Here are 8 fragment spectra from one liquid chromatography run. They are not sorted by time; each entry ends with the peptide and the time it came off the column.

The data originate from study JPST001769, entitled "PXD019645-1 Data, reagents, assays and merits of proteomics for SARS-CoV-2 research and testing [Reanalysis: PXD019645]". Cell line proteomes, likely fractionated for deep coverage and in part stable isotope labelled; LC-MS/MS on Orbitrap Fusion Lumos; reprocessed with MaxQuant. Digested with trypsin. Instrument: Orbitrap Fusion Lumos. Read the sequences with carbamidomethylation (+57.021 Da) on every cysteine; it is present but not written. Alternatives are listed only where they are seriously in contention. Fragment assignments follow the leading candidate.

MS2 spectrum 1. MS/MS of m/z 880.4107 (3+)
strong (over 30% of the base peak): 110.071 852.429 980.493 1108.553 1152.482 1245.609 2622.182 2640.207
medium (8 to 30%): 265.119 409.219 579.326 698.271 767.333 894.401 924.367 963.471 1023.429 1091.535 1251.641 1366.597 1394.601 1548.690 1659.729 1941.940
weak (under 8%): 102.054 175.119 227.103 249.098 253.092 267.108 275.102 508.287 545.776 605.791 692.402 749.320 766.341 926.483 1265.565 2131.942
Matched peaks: y9+ (1108.553), y8+ (980.493), y10+ (1245.609), b10+ (1152.482), imm(H) (110.071), y7+ (852.429), b6+ (698.271), b8+ (924.367), b12+ (1394.601), b14+ (1659.729), y9-NH3+ (1091.535), y16+ (1941.940), b15++ (894.401), b9+ (1023.429), y5+ (579.326), y8-NH3+ (963.471), y3+ (409.219), b18+ (2131.942), y1+ (175.119), imm(E) (102.054), b11+ (1265.565), b13++ (766.341), y4+ (508.287), y6+ (692.402), internal PE (227.103), internal EH (267.108), y9-H2O++ (545.776), internal EH-H2O (249.098)
Top candidate: (pyro)-QGEERDPEVELEHQQCLAVFSR [high, 99%]
Eluted at 11.3 min

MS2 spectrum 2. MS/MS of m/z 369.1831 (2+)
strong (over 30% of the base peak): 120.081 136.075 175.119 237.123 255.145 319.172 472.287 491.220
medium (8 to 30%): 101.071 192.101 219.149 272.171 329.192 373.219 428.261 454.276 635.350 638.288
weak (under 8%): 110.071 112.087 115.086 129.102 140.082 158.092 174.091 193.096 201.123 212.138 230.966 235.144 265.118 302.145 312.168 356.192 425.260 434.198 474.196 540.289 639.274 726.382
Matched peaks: imm(F) (120.081), y5+ (491.220), y3+ (319.172), y1+ (175.119), y6+ (638.288), a2+ (219.149), y1-NH3+ (158.092), y4+ (434.198), y3-NH3+ (302.145), imm(R-NH3) (112.087), y5-NH3+ (474.196)
Top candidate: VFGDGSR [high, 99%]
Eluted at 3.7 min

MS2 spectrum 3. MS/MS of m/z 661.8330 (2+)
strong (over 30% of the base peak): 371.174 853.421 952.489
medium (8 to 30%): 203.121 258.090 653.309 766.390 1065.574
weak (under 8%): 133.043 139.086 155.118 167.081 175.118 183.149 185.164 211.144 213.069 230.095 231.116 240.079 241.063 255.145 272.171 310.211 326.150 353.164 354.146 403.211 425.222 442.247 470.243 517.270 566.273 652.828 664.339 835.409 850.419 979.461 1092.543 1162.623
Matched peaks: y7+ (853.421), b3+ (371.174), y8+ (952.489), y9+ (1065.574), y5+ (653.309), y6+ (766.390), b2+ (258.090), internal PL (211.144), b4+ (470.243), precursor-H2O++ (652.828), internal PL-CO (183.149), a1+ (133.043), y2-NH3+ (255.145), a4+ (442.247), y2+ (272.171), a2+ (230.095), y10+ (1162.623), y4+ (566.273), y1+ (175.118), internal PLV (310.211), y7-H2O+ (835.409), b3-H2O+ (353.164), b2-H2O+ (240.079), y3+ (403.211)
Top candidate: CPLVSLSYMPR [high, 99%]
Eluted at 11.9 min

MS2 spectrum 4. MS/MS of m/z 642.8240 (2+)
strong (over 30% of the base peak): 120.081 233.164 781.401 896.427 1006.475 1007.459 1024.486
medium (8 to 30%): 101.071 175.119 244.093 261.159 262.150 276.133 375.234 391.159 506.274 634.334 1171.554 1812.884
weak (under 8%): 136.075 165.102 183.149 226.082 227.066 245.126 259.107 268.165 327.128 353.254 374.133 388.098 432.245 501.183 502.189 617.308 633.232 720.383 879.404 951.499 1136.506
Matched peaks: y7+ (896.427), y8+ (1024.486), imm(F) (120.081), a2+ (233.164), y6+ (781.401), b8-NH3+ (1006.475), y8-NH3+ (1007.459), y4+ (506.274), y5+ (634.334), y3+ (375.234), y2+ (262.150), y9+ (1171.554), internal FQD (391.159), imm(Q) (101.071), internal FQ (276.133), b2+ (261.159), y1+ (175.119), internal QD (244.093), y5-NH3+ (617.308), y2-NH3+ (245.126), y7-NH3+ (879.404)
Top candidate: LFQDFQMLSR [high, 99%]
Eluted at 12.7 min

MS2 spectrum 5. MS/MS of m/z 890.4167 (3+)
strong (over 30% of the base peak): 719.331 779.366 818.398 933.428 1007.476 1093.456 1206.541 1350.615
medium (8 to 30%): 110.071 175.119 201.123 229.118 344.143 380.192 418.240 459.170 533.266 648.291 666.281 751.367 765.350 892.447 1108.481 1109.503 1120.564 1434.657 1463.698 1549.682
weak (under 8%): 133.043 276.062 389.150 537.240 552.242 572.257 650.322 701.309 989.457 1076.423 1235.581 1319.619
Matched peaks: y9+ (1093.456), y10+ (1206.541), b13+ (1350.615), b10+ (1007.476), b8+ (779.366), y6+ (719.331), y8+ (933.428), y7+ (818.398), b9+ (892.447), y3+ (418.240), y4+ (533.266), y1+ (175.119), b7+ (666.281), internal LD (229.118), y5+ (648.291), internal DLDD (459.170), internal DLD (344.143), internal LD-CO (201.123), a8+ (751.367), b3+ (380.192), b14+ (1463.698), imm(H) (110.071), y12+ (1434.657), y13+ (1549.682), b11+ (1120.564), y9-NH3+ (1076.423), internal CD (276.062), internal LCD (389.150), b5+ (552.242), b12+ (1235.581), y11+ (1319.619), imm(C(cam)) (133.043)
Top candidate: LEHGDGGILDLDDILCDVADDKDR [high, 99%]
Eluted at 15.2 min

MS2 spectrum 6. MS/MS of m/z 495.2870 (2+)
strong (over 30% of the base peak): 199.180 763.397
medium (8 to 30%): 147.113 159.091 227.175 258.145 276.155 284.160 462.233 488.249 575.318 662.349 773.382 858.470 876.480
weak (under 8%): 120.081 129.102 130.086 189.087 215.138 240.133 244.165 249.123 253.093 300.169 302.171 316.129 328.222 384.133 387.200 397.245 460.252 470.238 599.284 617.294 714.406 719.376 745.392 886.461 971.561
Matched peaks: y6+ (763.397), a2+ (199.180), y3+ (462.233), y7+ (876.480), y5+ (662.349), b2+ (227.175), y7-H2O+ (858.470), imm(W) (159.091), y2+ (276.155), internal LTS-H2O (284.160), y4+ (575.318), internal TSLW (488.249), y1+ (147.113), y2-H2O+ (258.145), internal WE (316.129), internal LTS (302.171), y6-H2O+ (745.392), y1-H2O+ (129.102), y1-NH3+ (130.086), internal LW (300.169), internal LT (215.138), internal TS (189.087), internal SLW (387.200), b3+ (328.222), b4-H2O+ (397.245)
Top candidate: LLTSLWEK [high, 99%]
Eluted at 11.1 min

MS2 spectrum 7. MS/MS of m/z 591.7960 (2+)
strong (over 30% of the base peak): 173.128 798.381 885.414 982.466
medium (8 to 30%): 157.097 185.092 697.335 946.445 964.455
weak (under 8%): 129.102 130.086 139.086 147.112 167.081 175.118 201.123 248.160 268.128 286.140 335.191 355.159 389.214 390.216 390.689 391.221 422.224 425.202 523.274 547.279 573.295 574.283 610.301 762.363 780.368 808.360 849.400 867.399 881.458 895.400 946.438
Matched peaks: y10+ (982.466), y9+ (885.414), a2+ (173.128), y8+ (798.381), y7+ (697.335), internal PS (185.092), y10-H2O+ (964.455), internal PS-CO (157.097), y6+ (610.301), b2+ (201.123), y9-H2O+ (867.399), internal PST-H2O (268.128), y1+ (147.112), y1-H2O+ (129.102), y3+ (335.191), y4+ (422.224), y8-H2O+ (780.368), y5+ (523.274), y2+ (248.160), internal PS-H2O (167.081), y8-H2O++ (390.689), internal PST (286.140), y1-NH3+ (130.086)
Top candidate: SLPSTSSTSSTK [high, 99%]
Eluted at 3.5 min

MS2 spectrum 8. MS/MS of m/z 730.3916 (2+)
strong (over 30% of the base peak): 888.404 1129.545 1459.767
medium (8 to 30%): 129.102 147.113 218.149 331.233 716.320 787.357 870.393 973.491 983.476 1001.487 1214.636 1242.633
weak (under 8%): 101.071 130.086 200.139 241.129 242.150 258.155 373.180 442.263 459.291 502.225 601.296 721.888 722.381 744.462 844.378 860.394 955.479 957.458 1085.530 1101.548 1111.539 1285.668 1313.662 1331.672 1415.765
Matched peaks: precursor+ (1459.767), b10+ (1129.545), b8+ (888.404), b9+ (1001.487), b8-H2O+ (870.393), y2+ (218.149), b6+ (716.320), b9-H2O+ (983.476), a11+ (1214.636), y1+ (147.113), b11+ (1242.633), y3+ (331.233), y1-H2O+ (129.102), b7+ (787.357), a9+ (973.491), a10+ (1101.548), b12+ (1313.662), imm(Q) (101.071), y1-NH3+ (130.086), internal LQ (242.150), a12+ (1285.668), y7+ (744.462), y2-H2O+ (200.139), y4-NH3+ (442.263), b4+ (502.225), b5+ (601.296), y4+ (459.291), b2-NH3+ (241.129), b3+ (373.180), b10-H2O+ (1111.539), b2+ (258.155)
Top candidate: TRDEVDATLQIAK [high, 99%]
Eluted at 7.6 min